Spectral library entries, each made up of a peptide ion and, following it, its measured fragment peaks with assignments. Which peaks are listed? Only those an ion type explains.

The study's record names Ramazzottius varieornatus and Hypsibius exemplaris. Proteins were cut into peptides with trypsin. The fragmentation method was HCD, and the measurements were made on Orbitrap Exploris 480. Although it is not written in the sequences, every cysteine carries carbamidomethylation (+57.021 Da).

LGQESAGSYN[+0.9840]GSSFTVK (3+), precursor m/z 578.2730
171.1124 Th / 86 <b2>
173.0565 Th / 51 <internal N[+0.9840]G>
186.0874 Th / 99 <internal GQ>
223.1085 Th / 220 <internal SY-28>
233.0916 Th / 88 <internal SY-18>
246.1816 Th / 132 <y2>
249.1233 Th / 56 <internal FT>
251.1018 Th / 109 <internal SY>
258.1089 Th / 92 <internal QE>
279.0970 Th / 223 <internal YN[+0.9840]>
299.1729 Th / 128 <b3>
315.1298 Th / 86 <internal GQE>
327.1296 Th / 56 <internal QES-18>
345.1376 Th / 49 <internal QES>
347.2304 Th / 201 <y3>
423.1528 Th / 41 <internal GSYN[+0.9840]>
428.2166 Th / 98 <b4>
494.2961 Th / 154 <y4>
497.2394 Th / 45 <b5-18>
515.2534 Th / 52 <b5>
568.2701 Th / 54 <b6-18>
581.3246 Th / 219 <y5>
586.2888 Th / 59 <b6>
643.2995 Th / 72 <b7>
668.3621 Th / 189 <y6>
707.3749 Th / 65 <y7-18>
712.3251 Th / 168 <b8-18>
725.3828 Th / 913 <y7>
730.3370 Th / 99 <b8>
822.4073 Th / 184 <y8-18>
840.4092 Th / 999 <y8>
985.4615 Th / 79 <y9-18>
1003.4686 Th / 95 <y9>
1147.5228 Th / 70 <y11>
Est. probability: 99%

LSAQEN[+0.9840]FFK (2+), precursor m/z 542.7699
120.0809 Th / 166 <F immonium>
129.1026 Th / 138 <y1-18>
130.0856 Th / 86 <y1-17>
131.0818 Th / 132 <internal SA-28>
147.1126 Th / 186 <y1>
159.0769 Th / 132 <internal SA>
173.1281 Th / 502 <a2>
183.1132 Th / 278 <b2-18>
200.1035 Th / 178 <internal AQ>
201.1240 Th / 420 <b2>
254.1502 Th / 167 <b3-18>
276.1717 Th / 49 <y2-18>
294.1809 Th / 337 <y2>
441.2498 Th / 572 <y3>
556.2776 Th / 361 <y4>
667.3088 Th / 142 <y5-18>
685.3201 Th / 381 <y5>
795.3737 Th / 89 <y6-18>
796.3469 Th / 345 <y6-17>
813.3780 Th / 261 <y6>
884.4170 Th / 674 <y7>
953.4381 Th / 107 <y8-18>
954.4276 Th / 99 <y8-17>
971.4489 Th / 999 <y8>
Est. probability: 99%

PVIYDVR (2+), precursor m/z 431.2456
169.1336 Th / 999 <a2>
175.1193 Th / 122 <y1>
197.1285 Th / 464 <b2>
257.1624 Th / 53 <y2-17>
274.1878 Th / 884 <y2>
310.2127 Th / 77 <b3>
389.2149 Th / 46 <y3>
552.2782 Th / 203 <y4>
588.3091 Th / 43 <b5>
665.3612 Th / 846 <y5>
764.4292 Th / 490 <y6>
Est. probability: 99%